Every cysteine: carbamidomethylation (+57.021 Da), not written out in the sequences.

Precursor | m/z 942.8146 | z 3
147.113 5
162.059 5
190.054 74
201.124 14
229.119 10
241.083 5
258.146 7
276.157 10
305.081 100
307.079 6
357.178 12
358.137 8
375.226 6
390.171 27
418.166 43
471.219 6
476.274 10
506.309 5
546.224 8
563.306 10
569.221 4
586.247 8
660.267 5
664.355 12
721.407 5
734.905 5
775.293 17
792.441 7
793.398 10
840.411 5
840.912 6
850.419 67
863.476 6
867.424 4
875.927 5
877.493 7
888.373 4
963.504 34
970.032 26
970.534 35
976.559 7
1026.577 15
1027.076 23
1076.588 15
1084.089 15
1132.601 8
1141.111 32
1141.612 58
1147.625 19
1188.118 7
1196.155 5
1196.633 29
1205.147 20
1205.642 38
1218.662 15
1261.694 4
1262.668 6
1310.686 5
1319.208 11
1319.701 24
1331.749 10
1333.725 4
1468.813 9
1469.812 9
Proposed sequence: (+42.01)-M(+15.99)DLQNDLGQTALHLAAILGETSTVEK
Assignment confidence: 99%
Elemental formula: C120H200N32O44S; Precursor mass error: +3.6 ppm; Matched intensity: 92%; Observed mass: 2825.422 Da
Ions assigned:
147.113 5 y1
162.059 5 a1
190.054 74 b1
201.124 14 internal-TV
229.119 10 internal-DL
241.083 5 b2-CH4SO
258.146 7 y2-H2O
276.157 10 y2
305.081 100 b2
307.079 6 ?
357.178 12 internal-DLQ
358.137 8 internal-QND
375.226 6 y3
390.171 27 a3
418.166 43 b3
471.219 6 internal-DLQN
476.274 10 y4
506.309 5 ?
546.224 8 b4
563.306 10 y5
569.221 4 ?
586.247 8 ?
660.267 5 b5
664.355 12 y6
721.407 5 ?
734.905 5 y14++
775.293 17 b6
792.441 7 ?
793.398 10 y7
840.411 5 b15++
840.912 6 b15++ M+1
850.419 67 y8
863.476 6 ?
867.424 4 ?
875.927 5 b16++
877.493 7 y17++
888.373 4 b7
963.504 34 y9
970.032 26 y19++
970.534 35 y19++ M+1
976.559 7 ?
1026.577 15 y20++
1027.076 23 y20++ M+1
1076.588 15 y10
1084.089 15 y21++
1132.601 8 y22-NH3++
1141.111 32 y22++
1141.612 58 y22++ M+1
1147.625 19 y11
1188.118 7 ?
1196.155 5 ?
1196.633 29 y23-NH3++
1205.147 20 y23++
1205.642 38 y23++ M+1
1218.662 15 y12
1261.694 4 ?
1262.668 6 ?
1310.686 5 y25-NH3++
1319.208 11 y25++
1319.701 24 y25++ M+1
1331.749 10 y13
1333.725 4 ?
1468.813 9 y14
1469.812 9 y14 M+1

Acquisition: This one is from Homo sapiens. The experiment used HCD for fragmentation.